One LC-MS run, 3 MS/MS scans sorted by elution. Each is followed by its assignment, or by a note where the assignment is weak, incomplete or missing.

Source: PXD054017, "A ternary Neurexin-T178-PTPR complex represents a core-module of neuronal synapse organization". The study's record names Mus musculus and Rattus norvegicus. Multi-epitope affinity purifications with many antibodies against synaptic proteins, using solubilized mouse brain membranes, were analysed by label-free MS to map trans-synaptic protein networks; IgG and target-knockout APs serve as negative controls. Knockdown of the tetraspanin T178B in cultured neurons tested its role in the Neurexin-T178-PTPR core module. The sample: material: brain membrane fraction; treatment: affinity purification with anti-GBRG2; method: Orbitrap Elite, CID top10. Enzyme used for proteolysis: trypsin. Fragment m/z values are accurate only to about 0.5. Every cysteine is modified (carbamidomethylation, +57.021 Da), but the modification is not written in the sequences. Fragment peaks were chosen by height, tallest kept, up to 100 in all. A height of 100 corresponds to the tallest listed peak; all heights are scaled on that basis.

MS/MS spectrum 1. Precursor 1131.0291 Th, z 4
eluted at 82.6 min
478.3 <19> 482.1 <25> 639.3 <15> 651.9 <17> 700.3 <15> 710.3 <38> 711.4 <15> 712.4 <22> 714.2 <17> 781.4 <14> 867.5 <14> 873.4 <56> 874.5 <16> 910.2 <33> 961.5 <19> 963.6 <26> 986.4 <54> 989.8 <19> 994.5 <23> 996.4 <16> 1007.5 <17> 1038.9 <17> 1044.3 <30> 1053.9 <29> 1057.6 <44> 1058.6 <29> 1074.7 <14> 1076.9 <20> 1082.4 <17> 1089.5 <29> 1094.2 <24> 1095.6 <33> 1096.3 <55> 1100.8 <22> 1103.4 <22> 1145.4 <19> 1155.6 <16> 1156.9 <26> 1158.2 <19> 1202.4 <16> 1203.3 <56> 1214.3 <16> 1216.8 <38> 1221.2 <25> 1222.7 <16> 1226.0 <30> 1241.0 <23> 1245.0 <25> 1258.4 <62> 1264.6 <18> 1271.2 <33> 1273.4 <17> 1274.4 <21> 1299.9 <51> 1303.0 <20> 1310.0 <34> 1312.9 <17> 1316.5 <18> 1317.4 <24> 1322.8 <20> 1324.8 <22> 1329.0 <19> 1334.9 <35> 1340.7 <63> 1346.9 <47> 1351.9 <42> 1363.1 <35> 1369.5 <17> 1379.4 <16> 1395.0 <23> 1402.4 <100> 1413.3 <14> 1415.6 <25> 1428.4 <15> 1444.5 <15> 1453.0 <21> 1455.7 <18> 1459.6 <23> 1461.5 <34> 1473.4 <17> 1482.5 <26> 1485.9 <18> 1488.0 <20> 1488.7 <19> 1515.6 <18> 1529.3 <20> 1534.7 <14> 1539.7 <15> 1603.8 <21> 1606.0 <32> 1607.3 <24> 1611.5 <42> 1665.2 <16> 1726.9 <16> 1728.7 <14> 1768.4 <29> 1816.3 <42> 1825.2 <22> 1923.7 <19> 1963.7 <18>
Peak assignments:
ion	m/z
y3	482.1
y5	710.3
y6	873.4
y7	986.4
y8	1057.6
y11	1415.6
y22(2+)	1340.7
y24(2+)	1473.4
y27(3+)	1082.4
b29(2+)	1611.5
b32(2+)	1768.4
b33(2+)	1825.2
b7-H2O	712.4
b14-H2O	1459.6
b25-H2O(2+)	1363.1
y5 isotope	711.4
y6 isotope	874.5
y8 isotope	1058.6
Likeliest peptide: VSDTVVEPYN(+0.98)ATLSVHQLVENTDETYSIDNEALYDICFR
ID confidence: tentative
Other candidates: VSDTVVEPYNATLSVHQLVEN(+0.98)TDETYSIDNEALYDICFR, doubtful; VSDTVVEPYNATLSVHQ(+0.98)LVENTDETYSIDNEALYDICFR, doubtful

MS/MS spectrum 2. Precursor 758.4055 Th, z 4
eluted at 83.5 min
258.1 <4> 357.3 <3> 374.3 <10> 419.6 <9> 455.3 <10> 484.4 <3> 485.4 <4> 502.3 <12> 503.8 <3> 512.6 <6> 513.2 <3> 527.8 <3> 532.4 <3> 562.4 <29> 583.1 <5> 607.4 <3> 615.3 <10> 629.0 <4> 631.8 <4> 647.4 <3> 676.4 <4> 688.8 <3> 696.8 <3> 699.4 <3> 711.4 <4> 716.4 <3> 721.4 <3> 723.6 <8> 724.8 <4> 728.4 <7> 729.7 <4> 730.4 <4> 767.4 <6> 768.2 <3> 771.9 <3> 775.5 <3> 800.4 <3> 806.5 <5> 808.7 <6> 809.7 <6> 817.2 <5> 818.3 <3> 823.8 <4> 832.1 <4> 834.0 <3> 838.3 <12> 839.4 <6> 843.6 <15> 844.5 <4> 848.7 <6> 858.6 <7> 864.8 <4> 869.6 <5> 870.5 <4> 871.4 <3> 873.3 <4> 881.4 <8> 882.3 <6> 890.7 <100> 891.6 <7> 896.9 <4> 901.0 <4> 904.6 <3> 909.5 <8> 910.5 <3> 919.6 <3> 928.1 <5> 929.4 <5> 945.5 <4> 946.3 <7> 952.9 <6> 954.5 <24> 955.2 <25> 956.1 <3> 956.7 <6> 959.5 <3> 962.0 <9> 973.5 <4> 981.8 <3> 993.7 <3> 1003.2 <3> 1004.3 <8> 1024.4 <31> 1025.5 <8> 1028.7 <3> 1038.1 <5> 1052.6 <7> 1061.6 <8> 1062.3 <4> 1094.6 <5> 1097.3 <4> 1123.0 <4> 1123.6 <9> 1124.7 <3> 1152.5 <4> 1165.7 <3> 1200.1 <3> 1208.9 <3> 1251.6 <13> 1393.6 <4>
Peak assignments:
ion	m/z
y3	374.3
y4	502.3
y5	615.3
y7	843.6
y8	956.7
y16(2+)	890.7
y17(2+)	954.5
y18(2+)	1004.3
b6	607.4
b7	767.4
b8	838.3
b8(2+)	419.6
b9	909.5
b9(2+)	455.3
b10	1024.4
b11(2+)	562.4
b12	1251.6
b11 or y21-H2O(2+)	1123.6
b7 isotope	768.2
b8 isotope	839.4
y7 isotope	844.5
b9 isotope	910.5
b10 isotope	1025.5
Likeliest peptide: (+27.99)-AHVTLGCAADVQPVQTGLDLLDILQQVK
ID confidence: tentative
Other candidates: AHVT(+27.99)LGCAADVQPVQTGLDLLDILQQVK, doubtful

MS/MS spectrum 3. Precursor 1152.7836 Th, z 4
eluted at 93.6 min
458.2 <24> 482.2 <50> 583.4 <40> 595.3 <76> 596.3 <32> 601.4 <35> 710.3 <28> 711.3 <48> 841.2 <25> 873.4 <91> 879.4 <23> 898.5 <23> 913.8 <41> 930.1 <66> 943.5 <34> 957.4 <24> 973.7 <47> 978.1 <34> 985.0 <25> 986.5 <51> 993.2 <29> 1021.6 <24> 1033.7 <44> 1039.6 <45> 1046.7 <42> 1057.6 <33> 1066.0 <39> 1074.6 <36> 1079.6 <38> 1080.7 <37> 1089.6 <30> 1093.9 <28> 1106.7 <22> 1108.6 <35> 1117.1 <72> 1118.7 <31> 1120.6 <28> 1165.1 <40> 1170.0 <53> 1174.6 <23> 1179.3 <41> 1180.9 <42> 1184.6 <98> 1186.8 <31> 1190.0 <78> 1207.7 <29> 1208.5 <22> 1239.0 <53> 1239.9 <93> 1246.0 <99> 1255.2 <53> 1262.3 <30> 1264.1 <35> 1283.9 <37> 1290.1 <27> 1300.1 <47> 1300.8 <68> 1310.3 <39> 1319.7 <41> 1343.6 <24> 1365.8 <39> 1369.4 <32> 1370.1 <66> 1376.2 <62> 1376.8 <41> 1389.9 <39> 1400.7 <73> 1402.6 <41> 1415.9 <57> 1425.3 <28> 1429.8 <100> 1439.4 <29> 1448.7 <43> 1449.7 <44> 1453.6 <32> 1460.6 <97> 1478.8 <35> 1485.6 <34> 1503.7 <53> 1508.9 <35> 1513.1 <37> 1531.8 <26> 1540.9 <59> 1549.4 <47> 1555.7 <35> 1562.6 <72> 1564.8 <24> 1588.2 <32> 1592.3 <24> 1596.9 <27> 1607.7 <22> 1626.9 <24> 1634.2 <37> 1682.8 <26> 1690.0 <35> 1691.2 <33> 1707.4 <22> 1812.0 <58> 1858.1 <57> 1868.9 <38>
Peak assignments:
ion	m/z
y3	482.2
y4	595.3
y5	710.3
y6	873.4
y7	986.5
y8	1057.6
y10	1300.8
b6	601.4
b18(2+)	985.0
b23(2+)	1264.1
b26(2+)	1460.6
b27(2+)	1540.9
b32(2+)	1812.0
y20-H2O(2+)	1262.3
b6-H2O	583.4
b27-H2O(2+)	1531.8
y4 isotope	596.3
Likeliest peptide: VSDTVVEPYN(+0.98)ATLSIHQLVENTDETYCIDNEALYDICFR
ID confidence: doubtful
Other candidates: VSDTVVEPYNATLSIHQ(+0.98)LVENTDETYCIDNEALYDICFR, doubtful; VSDTVVEPYNATLSIHQLVEN(+0.98)TDETYCIDNEALYDICFR, doubtful